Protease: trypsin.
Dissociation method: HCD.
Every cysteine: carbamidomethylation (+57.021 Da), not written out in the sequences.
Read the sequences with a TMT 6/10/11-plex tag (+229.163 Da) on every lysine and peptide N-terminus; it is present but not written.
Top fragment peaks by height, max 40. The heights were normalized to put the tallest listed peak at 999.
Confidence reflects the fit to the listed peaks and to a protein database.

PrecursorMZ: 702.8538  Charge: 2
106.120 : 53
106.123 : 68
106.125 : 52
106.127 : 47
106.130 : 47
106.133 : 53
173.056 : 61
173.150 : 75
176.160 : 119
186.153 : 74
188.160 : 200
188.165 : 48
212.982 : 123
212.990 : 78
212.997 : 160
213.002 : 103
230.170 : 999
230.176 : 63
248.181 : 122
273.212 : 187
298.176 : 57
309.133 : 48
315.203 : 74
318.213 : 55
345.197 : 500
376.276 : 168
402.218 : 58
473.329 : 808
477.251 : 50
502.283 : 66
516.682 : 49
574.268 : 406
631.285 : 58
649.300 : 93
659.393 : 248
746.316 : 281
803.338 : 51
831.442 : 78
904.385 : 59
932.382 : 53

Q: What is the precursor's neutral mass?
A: 1403.693 Da, i.e. (m/z − 1.00728) × 2.

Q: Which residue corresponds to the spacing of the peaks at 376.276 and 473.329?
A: A residue mass of 97.053, that of proline (P), matches the observed gap of 97.053.

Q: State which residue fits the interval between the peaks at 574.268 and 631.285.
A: Measured gap 57.017 versus residue mass 57.021: a match to glycine (G).

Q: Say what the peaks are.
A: 173.056 (int. GD), 230.170 (tag ion), 345.197 (b1), 376.276 (y1), 402.218 (b2), 473.329 (y2), 574.268 (b4), 631.285 (b5), 659.393 (y4), 746.316 (b6), 803.338 (b7), 831.442 (y6), 904.385 (a8), 932.382 (b8)

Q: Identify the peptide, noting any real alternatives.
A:
1. DGGDGN[Deamidated]GEPK: confident, 99%

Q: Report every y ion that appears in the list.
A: y1, y2, y4 and y6.